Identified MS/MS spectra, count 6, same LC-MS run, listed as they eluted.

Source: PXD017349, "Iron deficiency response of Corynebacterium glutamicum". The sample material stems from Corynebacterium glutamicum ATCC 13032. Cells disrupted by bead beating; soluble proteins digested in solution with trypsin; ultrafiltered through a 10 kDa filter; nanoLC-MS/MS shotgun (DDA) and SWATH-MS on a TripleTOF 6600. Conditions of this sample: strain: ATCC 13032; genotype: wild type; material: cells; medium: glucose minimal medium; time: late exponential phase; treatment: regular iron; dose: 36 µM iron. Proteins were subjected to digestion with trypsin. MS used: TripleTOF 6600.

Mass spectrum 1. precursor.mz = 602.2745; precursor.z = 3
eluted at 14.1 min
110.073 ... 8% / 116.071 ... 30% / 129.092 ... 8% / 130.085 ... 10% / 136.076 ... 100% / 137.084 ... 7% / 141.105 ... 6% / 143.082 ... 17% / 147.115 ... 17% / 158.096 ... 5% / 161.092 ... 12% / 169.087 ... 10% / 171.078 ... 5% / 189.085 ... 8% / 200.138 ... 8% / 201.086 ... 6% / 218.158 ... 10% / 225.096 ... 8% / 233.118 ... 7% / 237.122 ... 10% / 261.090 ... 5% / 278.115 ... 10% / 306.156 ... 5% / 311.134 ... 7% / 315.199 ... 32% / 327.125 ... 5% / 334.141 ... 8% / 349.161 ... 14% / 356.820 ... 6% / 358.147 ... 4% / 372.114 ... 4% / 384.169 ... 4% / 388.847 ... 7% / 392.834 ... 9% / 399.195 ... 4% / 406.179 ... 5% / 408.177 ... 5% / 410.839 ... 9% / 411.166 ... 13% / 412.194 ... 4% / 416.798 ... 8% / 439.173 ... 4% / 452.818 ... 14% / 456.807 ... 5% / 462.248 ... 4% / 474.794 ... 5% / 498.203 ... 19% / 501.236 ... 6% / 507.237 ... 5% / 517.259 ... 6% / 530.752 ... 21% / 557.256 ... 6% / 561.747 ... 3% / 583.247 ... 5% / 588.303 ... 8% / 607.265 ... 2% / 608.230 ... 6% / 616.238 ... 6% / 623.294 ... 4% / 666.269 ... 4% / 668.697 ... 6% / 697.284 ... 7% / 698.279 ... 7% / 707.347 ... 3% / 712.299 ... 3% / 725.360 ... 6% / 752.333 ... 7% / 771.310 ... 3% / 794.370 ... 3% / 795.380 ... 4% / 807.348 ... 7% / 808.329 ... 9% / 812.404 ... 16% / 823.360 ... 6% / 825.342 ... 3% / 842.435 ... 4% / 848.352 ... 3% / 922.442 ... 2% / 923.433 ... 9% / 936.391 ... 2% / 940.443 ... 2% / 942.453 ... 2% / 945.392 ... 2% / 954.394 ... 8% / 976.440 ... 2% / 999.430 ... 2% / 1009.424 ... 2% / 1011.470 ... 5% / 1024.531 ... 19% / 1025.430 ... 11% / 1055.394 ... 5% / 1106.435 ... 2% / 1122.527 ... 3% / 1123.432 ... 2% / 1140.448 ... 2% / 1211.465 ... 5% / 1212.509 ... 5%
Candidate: STYNAEQAQSHASDPAK
Confidence: 99%
Peaks accounted for: 110.073 -> imm H | 130.085 -> y_1-NH3+ | 136.076 -> imm Y | 147.115 -> y_1+ | 161.092 -> a_2+ | 171.078 -> b_2-H2O+ | 189.085 -> b_2+ | 200.138 -> y_2-H2O+ | 315.199 -> y_3+ | 334.141 -> b_3-H2O+ | 517.259 -> y_5+ | 588.303 -> y_6+ | 666.269 -> b_6+ | 707.347 -> y_7-H2O+ | 725.360 -> y_7+ | 794.370 -> y_8-H2O+ | 812.404 -> y_8+ | 848.352 -> b_8-NH3+ | 922.442 -> y_9-H2O+ | 923.433 -> y_9-NH3+ | 940.443 -> y_9+ | 1011.470 -> y_10+ | 1122.527 -> y_11-NH3+

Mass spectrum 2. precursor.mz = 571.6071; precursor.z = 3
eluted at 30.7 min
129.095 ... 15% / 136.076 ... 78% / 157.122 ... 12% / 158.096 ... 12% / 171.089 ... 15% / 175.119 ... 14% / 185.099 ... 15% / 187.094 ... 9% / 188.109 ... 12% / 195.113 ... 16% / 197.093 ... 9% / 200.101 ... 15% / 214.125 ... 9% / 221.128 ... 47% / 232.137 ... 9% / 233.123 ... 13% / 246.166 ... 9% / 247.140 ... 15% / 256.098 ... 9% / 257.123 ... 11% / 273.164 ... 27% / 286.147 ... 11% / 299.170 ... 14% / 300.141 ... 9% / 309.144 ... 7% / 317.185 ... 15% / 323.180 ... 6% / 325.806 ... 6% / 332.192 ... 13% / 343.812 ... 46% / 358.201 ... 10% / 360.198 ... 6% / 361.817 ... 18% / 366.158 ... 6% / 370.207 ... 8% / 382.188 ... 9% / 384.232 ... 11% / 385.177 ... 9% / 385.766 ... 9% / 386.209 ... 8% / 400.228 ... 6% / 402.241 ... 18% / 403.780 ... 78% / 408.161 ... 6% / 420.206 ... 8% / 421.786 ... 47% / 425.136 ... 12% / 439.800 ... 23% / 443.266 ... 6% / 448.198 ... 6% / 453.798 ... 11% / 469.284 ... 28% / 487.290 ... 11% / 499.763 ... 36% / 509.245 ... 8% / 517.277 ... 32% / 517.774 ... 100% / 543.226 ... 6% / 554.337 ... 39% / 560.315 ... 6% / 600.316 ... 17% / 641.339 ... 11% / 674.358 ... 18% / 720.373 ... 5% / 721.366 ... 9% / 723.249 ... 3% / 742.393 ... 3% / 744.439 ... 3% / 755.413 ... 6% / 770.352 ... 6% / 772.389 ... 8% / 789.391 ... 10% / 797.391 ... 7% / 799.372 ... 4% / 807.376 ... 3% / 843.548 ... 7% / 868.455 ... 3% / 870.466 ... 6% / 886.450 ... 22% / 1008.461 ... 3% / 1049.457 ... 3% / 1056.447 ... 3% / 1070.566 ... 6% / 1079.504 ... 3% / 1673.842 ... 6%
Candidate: KGAPYM[Oxidation]YPDNSLNAR
Confidence: 90%
Peaks accounted for: 136.076 -> imm Y | 175.119 -> y_1+ | 360.198 -> y_3+ | 517.277 -> b_5+ | 560.315 -> y_5+ | 600.316 -> b_6-CH4SO+ | 674.358 -> y_6+ | 789.391 -> y_7+

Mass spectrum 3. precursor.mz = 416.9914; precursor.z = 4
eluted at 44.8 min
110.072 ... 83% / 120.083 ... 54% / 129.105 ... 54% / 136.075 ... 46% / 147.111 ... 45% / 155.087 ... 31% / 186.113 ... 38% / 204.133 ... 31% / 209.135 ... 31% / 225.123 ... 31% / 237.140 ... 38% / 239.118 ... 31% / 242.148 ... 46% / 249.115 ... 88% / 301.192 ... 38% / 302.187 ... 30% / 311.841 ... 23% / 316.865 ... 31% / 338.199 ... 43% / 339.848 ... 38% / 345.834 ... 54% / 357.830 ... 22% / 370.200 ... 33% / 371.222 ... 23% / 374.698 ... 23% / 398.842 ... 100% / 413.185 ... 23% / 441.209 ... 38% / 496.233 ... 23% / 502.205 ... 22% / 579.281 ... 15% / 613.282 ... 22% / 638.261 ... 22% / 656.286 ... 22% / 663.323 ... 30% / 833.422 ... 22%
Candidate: LQQIIEFQHVKPGK
Confidence: 90%
Peaks accounted for: 110.072 -> imm H | 120.083 -> imm F | 147.111 -> y_1+ | 204.133 -> y_2+ | 225.123 -> b_2-NH3+ | 242.148 -> b_2+ | 301.192 -> y_3+

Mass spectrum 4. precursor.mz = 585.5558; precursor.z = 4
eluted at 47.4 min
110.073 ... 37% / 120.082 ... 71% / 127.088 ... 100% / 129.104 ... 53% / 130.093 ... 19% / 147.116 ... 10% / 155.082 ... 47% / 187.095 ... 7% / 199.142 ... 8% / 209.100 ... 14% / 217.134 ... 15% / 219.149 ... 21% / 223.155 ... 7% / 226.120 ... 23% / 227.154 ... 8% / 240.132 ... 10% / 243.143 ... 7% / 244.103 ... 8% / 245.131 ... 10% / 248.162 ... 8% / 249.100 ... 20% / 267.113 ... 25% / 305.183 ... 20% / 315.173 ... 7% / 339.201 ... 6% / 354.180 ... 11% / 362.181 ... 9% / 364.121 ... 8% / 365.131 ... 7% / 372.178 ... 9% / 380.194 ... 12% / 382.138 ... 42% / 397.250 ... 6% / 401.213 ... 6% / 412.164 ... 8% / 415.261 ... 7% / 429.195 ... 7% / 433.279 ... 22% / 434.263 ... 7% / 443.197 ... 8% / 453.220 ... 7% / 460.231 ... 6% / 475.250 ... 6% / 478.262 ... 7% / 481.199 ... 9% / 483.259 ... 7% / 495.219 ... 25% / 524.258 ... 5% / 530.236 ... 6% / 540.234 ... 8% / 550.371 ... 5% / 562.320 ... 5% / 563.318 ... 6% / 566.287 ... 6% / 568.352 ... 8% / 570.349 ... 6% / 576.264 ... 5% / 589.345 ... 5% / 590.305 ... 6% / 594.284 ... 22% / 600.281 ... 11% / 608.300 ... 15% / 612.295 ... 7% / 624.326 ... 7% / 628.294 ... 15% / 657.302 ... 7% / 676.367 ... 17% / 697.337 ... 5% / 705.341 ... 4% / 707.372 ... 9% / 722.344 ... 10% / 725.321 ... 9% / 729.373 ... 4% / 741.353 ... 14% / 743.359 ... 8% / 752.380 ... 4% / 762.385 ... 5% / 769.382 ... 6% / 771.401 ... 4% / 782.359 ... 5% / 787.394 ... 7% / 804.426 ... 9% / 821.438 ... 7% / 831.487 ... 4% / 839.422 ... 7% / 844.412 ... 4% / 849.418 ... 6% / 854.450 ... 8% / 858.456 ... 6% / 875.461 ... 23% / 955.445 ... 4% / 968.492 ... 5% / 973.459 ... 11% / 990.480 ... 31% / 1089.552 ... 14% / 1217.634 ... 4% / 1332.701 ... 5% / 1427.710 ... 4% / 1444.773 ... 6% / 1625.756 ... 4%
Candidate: GPFVDEHLLNKVDAQNEKGTK
Confidence: 99%
Peaks accounted for: 110.073 -> imm H | 120.082 -> imm F | 127.088 -> a_2+ | 129.104 -> y_1-H2O+ | 155.082 -> b_2+ | 248.162 -> y_2+ | 305.183 -> y_3+ | 362.181 -> internal EHL-H2O | 380.194 -> internal EHL | 382.138 -> internal DEH | 401.213 -> b_4+ | 415.261 -> y_4-H2O+ | 433.279 -> y_4+ | 495.219 -> internal DEHL | 562.320 -> y_5+ | 676.367 -> y_6+ | 782.359 -> b_7+ | 787.394 -> y_7-NH3+ | 804.426 -> y_7+ | 875.461 -> y_8+ | 973.459 -> y_9-NH3+ | 990.480 -> y_9+ | 1089.552 -> y_10+ | 1217.634 -> y_11+ | 1332.701 -> b_12-NH3+ | 1444.773 -> y_13+

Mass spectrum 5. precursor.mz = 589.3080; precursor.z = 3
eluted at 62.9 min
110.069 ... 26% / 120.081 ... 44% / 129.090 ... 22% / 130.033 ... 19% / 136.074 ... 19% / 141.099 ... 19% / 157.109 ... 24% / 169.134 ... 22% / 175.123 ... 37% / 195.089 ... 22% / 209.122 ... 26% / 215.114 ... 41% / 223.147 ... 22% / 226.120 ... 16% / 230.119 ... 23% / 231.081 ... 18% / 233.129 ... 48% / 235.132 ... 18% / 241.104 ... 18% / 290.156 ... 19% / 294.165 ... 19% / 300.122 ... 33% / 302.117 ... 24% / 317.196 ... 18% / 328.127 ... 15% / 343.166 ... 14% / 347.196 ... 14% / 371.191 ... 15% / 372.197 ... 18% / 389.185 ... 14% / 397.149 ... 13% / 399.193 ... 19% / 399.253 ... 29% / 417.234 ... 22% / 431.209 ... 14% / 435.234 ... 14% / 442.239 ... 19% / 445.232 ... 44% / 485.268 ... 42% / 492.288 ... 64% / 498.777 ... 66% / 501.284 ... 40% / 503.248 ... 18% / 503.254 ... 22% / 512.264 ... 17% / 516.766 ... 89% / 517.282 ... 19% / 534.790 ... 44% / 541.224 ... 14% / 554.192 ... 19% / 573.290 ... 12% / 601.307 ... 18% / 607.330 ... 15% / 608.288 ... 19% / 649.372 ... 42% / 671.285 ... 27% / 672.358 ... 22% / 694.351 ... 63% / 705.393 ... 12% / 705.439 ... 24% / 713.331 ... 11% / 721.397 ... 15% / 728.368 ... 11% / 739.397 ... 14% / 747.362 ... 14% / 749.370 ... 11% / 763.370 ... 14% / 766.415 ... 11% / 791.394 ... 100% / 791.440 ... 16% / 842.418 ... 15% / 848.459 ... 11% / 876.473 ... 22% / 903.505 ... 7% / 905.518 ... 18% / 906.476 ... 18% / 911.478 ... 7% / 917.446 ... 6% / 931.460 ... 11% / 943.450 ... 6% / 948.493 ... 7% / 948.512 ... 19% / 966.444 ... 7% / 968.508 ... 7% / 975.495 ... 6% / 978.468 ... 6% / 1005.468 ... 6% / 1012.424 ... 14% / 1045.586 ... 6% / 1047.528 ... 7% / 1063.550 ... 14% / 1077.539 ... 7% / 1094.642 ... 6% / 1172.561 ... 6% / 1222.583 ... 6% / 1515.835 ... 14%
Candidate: HIGHVAGFGVPSDVFAR
Confidence: 90%
Peaks accounted for: 110.069 -> imm H | 120.081 -> imm F | 157.109 -> y_1-H2O+ | 290.156 -> b_3-H2O+ | 300.122 -> internal PSD | 417.234 -> a_4+ | 445.232 -> b_4+ | 492.288 -> y_4+ | 607.330 -> y_5+ | 672.358 -> b_7+ | 694.351 -> y_6+ | 749.370 -> y_15-H2O++ | 791.394 -> y_7+ | 1077.539 -> y_10-NH3+

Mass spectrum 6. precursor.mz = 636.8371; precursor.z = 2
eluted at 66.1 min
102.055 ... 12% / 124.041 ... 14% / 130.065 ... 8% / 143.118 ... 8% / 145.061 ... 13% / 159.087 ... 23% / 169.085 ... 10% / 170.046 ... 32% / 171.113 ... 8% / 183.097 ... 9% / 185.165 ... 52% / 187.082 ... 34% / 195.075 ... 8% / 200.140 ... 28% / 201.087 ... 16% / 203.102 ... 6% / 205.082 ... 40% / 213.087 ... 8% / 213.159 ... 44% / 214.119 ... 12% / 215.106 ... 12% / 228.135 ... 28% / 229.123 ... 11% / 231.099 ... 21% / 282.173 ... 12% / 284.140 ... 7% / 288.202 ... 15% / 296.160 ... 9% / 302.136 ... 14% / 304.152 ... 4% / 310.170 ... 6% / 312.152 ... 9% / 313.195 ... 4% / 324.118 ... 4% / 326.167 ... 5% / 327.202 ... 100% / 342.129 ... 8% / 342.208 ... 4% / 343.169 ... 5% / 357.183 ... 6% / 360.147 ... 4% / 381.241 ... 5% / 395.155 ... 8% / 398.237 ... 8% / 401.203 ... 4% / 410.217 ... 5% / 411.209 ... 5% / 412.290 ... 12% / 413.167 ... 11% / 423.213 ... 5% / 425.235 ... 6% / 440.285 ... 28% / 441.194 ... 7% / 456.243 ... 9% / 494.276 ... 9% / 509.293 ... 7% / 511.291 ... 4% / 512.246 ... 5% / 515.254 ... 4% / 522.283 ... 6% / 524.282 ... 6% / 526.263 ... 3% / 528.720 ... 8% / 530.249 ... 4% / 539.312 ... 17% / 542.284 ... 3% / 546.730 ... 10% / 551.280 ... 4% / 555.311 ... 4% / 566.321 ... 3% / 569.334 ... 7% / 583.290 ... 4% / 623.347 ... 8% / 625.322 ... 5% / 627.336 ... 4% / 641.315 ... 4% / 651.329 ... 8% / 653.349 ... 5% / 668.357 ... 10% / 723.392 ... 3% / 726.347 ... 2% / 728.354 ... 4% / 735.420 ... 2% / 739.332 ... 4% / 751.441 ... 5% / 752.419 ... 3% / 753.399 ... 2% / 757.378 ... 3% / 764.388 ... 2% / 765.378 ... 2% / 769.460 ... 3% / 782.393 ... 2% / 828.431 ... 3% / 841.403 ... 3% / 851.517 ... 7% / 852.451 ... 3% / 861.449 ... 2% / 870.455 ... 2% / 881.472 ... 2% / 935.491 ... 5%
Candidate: LVNIVETEAVDA
Confidence: 99%
Peaks accounted for: 102.055 -> imm E | 185.165 -> a_2+ | 205.082 -> y_2+ | 213.159 -> b_2+ | 302.136 -> internal TEA | 304.152 -> y_3+ | 310.170 -> b_3-NH3+ | 327.202 -> b_3+ | 357.183 -> y_4-H2O+ | 401.203 -> internal TEAV | 412.290 -> a_4+ | 440.285 -> b_4+ | 456.243 -> internal NIVE | 751.441 -> b_7-H2O+ | 752.419 -> b_7-NH3+ | 881.472 -> b_8-NH3+